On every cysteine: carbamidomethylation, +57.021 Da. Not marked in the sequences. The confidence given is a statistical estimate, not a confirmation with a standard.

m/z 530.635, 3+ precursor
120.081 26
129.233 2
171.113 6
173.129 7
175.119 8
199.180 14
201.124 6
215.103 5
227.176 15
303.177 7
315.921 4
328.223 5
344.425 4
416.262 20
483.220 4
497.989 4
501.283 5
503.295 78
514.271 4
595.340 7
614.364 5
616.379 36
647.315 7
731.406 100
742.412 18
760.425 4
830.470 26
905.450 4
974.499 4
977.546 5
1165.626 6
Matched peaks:
120.08,imm. F
173.13,internal-LS-CO
175.12,y1
199.18,a2
201.12,internal-LS
215.10,internal-VD
227.18,b2
303.18,y2
328.22,b3
416.26,y3
503.30,y4
595.34,b6-H2O
616.38,y5
731.41,y6
742.41,b7-H2O
760.43,b7
830.47,y7
977.55,y8
1165.63,y10
Best match: ILTPTSFVDLSLQR 0.99
Modified residues: none; Elemental formula: C72H120N18O22; Calculated mass: 1588.8825 Da; Backbone bonds with an ion: 11 of 13; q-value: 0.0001; Precursor neutral mass: 1588.883 Da; Order taken from the database: T5-S6

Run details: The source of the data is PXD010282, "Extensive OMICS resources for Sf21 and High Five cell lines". Organisms in this study: Spodoptera frugiperda and Trichoplusia ni. The sample: strain: High Five; material: cells; extract: tryptic peptides, high pH reversed-phase prefractionated; method: MaxQuant Andromeda peak list, HCD FTMS. The digestion used trypsin. Multiply charged fragments may be listed at their singly charged m/z, since the data were charge-deconvoluted.